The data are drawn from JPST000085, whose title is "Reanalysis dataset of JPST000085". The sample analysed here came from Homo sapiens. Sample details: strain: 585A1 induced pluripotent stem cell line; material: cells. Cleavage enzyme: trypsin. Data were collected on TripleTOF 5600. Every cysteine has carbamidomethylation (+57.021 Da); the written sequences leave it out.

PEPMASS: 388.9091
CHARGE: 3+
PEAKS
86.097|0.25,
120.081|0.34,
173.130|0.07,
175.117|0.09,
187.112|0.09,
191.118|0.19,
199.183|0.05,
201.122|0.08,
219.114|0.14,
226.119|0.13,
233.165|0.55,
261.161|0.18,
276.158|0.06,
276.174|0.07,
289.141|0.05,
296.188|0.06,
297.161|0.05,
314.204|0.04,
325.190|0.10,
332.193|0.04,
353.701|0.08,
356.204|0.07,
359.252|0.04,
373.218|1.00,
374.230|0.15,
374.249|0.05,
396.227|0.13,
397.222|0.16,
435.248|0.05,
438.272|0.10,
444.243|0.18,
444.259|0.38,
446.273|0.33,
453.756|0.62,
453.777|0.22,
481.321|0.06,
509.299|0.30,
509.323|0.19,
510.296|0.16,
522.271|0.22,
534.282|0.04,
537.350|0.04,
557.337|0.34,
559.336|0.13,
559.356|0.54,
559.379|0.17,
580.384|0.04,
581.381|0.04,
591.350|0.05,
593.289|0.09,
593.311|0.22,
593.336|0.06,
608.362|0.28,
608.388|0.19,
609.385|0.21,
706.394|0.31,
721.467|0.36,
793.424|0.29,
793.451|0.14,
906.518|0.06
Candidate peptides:
* APQVLVLAPTR (confidence 99%)
PTMs: none | Elemental formula: C53H93N15O14 | Theoretical neutral mass: 1163.7026 Da | Precursor error: +2.4 ppm | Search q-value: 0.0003 | Taxon: Homo sapiens | Neutral mass: 1163.705 Da
Explained peaks: 86.10 [imm L/I], 175.12 [y1], 187.11 [y3^2+], 297.16 [b3], 373.22 [y3], 396.23 [b4], 438.27 [PQVL internal], 444.26 [y4], 509.30 [b5], 557.34 [y5], 580.38 [a6], 591.35 [b6-NH3], 608.39 [b6], 721.47 [b7]